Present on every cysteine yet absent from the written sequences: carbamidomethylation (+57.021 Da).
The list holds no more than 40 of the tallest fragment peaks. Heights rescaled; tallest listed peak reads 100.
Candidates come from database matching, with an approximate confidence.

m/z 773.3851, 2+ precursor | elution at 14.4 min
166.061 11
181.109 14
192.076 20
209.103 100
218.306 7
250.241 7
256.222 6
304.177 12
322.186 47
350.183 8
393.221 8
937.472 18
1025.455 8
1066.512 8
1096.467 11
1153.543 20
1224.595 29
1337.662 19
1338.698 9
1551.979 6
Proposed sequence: AHLASEGGVEEYRK
Match confidence: high, 90%
Modified residues: none
Molecular formula: C66H104N20O23
Monoisotopic mass: 1544.7583 Da
Mass error: -1.7 ppm
Cleavages seen: 5 of 13
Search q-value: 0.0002
Species: Aspergillus fumigatus
Stretches of unproven order: A1-H2, G7-K14
Fragment assignments: 181.11 -> a(2) | 209.10 -> b(2) | 304.18 -> b(3)-18 | 322.19 -> b(3) | 393.22 -> b(4) | 937.47 -> y(8) | 1066.51 -> y(9) | 1153.54 -> y(10) | 1224.60 -> y(11) | 1337.66 -> y(12)

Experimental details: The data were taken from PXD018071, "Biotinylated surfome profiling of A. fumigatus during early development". Sample: Aspergillus fumigatus CEA10. Sample details: strain: CEA10; extract: SDS buffer extract. Digestion: trypsin. Data acquired on Q Exactive HF.